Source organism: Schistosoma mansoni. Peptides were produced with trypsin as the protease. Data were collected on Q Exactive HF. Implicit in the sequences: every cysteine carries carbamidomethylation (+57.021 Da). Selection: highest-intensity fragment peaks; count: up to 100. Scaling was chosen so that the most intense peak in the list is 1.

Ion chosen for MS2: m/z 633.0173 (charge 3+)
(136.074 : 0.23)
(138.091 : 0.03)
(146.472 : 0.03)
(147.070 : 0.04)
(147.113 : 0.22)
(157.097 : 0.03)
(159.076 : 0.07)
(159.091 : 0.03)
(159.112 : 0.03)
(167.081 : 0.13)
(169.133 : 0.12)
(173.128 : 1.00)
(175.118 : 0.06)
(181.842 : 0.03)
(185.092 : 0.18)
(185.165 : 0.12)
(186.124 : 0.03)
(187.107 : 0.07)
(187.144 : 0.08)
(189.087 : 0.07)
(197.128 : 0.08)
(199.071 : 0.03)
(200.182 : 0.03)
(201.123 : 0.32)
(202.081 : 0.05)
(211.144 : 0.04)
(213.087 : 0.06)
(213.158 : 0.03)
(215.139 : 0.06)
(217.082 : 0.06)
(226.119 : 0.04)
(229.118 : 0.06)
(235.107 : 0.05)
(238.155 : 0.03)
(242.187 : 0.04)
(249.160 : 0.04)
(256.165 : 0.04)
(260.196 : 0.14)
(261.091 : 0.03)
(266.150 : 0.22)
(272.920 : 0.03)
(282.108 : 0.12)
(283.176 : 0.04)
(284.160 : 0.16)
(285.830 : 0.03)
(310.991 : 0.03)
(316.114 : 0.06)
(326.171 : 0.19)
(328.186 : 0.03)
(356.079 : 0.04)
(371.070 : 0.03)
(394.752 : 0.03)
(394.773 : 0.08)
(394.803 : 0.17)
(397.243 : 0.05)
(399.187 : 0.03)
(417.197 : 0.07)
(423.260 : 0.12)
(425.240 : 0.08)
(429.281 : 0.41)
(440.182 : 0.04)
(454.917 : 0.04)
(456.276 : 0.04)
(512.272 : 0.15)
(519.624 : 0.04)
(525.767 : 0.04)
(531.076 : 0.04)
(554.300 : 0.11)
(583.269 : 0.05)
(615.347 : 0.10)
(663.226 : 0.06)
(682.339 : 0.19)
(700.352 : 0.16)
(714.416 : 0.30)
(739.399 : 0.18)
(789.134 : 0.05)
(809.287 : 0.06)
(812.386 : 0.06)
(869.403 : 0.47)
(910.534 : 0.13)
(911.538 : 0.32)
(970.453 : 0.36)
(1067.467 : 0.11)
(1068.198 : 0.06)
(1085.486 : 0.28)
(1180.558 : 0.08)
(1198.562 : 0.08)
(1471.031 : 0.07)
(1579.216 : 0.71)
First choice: DPLVSNLFTPVVGEPGKK
Reliability: 0.99
Molecular formula: C87H141N21O26; Monoisotopic mass: 1896.0357 Da; Mass error: -2.9 ppm; Observed mass: 1896.030 Da; Residues whose order the peaks leave open: D1-P2, N6-L7, F8-T9, P10-V11, G13-E14, P15-K17
Peak assignments:
m/z 147.113: y1
m/z 185.092: a2
m/z 213.087: b2
m/z 326.171: b3
m/z 397.243: a4
m/z 425.240: b4
m/z 429.281: y4
m/z 512.272: b5
m/z 615.347: y6
m/z 714.416: y7
m/z 739.399: b7
m/z 910.534: y9
Probable co-eluting peptide: SLTDPSVLDTGEEMYIK (3+, m/z 633.31): b2 201.123, y2 260.196, b4 417.197, y3 423.260, y4 554.300, b7 700.352, y6 812.386, y7 869.403, y8 970.453, y9 1085.486, y10 1198.562